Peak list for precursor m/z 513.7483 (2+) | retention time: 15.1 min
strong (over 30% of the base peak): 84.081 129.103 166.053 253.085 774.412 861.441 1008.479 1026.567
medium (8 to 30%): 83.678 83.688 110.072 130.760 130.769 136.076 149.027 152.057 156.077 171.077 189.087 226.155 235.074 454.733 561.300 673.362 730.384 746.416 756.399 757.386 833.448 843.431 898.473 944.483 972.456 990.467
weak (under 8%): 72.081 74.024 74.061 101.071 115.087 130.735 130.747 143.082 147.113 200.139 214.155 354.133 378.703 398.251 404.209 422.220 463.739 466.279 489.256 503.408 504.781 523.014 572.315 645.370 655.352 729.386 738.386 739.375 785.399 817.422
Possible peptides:
  QIRSSTTSM[Oxidation] 0.55
  STQRVTTSM[Oxidation] 0.40
Another sequence also explains some of the peaks.
Precursor neutral mass: 1025.482 Da
Labelled peaks (top candidate): {"166.053": "y1", "253.085": "y2", "354.133": "y3", "398.251": "b3", "572.315": "b5", "673.362": "b6", "774.412": "b7", "861.441": "b8", "189.087": "y2-CH4SO", "235.074": "y2-H2O", "655.352": "b6-H2O", "756.399": "b7-H2O", "757.386": "b7-NH3", "378.703": "b7-H2O(2+)", "843.431": "b8-H2O", "422.220": "b8-H2O(2+)", "101.071": "a1", "214.155": "a2", "645.370": "a6", "746.416": "a7", "833.448": "a8", "74.061": "imm. T"}

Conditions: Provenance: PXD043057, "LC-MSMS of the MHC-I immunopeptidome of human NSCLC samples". Material from Homo sapiens was analysed. Sample details: material: lung tumor tissue; clinical group: non-small cell lung carcinoma; extract: MHC class I immunoprecipitation (W6/32), eluted peptides. Which protease was used? None; the peptides were measured undigested. What were the spectra measured on? orbitrap.